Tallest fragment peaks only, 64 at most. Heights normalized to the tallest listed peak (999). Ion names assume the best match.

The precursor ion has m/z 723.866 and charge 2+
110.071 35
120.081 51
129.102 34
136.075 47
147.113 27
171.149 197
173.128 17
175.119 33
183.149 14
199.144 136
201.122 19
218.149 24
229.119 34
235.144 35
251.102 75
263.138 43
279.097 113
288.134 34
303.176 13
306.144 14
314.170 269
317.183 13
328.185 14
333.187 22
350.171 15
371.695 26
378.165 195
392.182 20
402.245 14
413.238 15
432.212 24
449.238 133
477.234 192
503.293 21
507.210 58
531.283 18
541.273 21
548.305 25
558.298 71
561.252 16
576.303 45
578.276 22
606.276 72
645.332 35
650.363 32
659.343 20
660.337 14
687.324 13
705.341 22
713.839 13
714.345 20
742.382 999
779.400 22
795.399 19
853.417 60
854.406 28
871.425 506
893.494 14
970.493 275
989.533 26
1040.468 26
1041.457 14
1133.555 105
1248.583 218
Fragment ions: y1 at 175.119 | y3 at 333.187 | y5 at 558.298 | y6 at 645.332 | y7 at 742.382 | y7^2+ at 371.695 | y8 at 871.425 | y9 at 970.493 | y10 at 1133.555 | y11 at 1248.583 | b2 at 199.144 | b3 at 314.170 | b4 at 477.234 | b5 at 576.303 | b6 at 705.341 | y5-NH3 at 541.273 | y8-H2O at 853.417 | y8-NH3 at 854.406 | a2 at 171.149 | a4 at 449.238 | a5 at 548.305 | internal VE-CO at 201.122 | internal VE at 229.119 | internal YV-CO at 235.144 | internal DY-CO at 251.102 | internal YV at 263.138 | internal DY at 279.097 | internal VDY at 378.165 | internal YVE at 392.182 | internal DYVE at 507.210 | Y immonium at 136.075
Call: VVDYVEPSPQGTR, probability 0.99
Calculated mass: 1445.7151 Da
Explained intensity: 85%
Cleavages seen: 9 of 12
Protein match: Thioredoxin reductase 2, mitochondrial (TXNRD2, Q9NNW7)
Protein positions: 67-79
Protein's organism: Homo sapiens
Neutral mass: 1445.717 Da
Order not fixed by the main ion series: P9-Q10, G11-T12

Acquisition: The sample derives from Homo sapiens. Fragmented by HCD.